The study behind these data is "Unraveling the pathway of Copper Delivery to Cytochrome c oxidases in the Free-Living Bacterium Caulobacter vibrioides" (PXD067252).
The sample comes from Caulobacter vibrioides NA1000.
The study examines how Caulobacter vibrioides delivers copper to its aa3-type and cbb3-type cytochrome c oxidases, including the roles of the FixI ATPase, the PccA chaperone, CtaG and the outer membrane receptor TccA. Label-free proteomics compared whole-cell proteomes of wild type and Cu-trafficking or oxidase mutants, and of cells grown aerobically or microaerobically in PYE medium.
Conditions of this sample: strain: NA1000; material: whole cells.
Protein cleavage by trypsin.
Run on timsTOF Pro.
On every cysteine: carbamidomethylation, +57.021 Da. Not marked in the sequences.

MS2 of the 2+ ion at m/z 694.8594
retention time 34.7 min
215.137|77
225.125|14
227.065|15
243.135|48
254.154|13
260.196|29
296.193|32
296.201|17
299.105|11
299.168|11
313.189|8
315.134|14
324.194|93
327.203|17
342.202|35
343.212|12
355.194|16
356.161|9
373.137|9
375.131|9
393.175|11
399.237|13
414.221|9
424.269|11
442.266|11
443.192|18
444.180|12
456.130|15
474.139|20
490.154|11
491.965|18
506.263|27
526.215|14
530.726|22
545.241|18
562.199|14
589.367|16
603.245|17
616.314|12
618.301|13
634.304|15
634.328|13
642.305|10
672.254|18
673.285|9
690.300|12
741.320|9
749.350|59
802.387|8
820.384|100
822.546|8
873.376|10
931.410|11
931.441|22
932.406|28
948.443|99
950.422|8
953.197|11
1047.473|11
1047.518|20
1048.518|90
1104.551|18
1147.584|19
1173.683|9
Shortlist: {"ELVVQADQMDLK": "99%"}
Calculated monoisotopic mass: 1387.7017 Da
Source protein: D-cysteine desulfhydrase (CCNA_02112, A0A0H3CB47)
Protein's organism: Caulobacter vibrioides
Observed mass: 1387.704 Da
Labelled peaks:
* 215.137 = a2
* 225.125 = b2-H2O
* 243.135 = b2
* 260.196 = y2
* 299.168 = int. VQA
* 324.194 = b3-H2O
* 327.203 = int. VVQ
* 342.202 = b3
* 375.131 = int. DQM
* 506.263 = y4
* 616.314 = y5-H2O
* 634.328 = y5
* 749.350 = y6
* 820.384 = y7
* 931.410 = y8-NH3
* 948.443 = y8
* 1047.518 = y9